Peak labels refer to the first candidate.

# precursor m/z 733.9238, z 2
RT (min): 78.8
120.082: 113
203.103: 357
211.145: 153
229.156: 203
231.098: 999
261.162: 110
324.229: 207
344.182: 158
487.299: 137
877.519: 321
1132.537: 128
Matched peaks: 877.519 = y7 | 231.098 = b2 | 344.182 = b3 | 203.103 = a2 | 211.145 = int. PI | 261.162 = int. LF | 324.229 = int. PIL | 120.082 = imm(F)
Peptide: TELFVPILYIMK (good, 90%)
PTMs: none; Elemental formula: C72H115N13O17S; Error: +5.2 ppm; Backbone bonds with an ion: 3 of 11; Taxon: Dictyostelium discoideum; Precursor neutral mass: 1465.833 Da

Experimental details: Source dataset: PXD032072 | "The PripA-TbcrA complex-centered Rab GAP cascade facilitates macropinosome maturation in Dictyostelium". Species: Dictyostelium discoideum. Cleavage enzyme: trypsin. Instrument used: Q Exactive. Fragmentation used: HCD.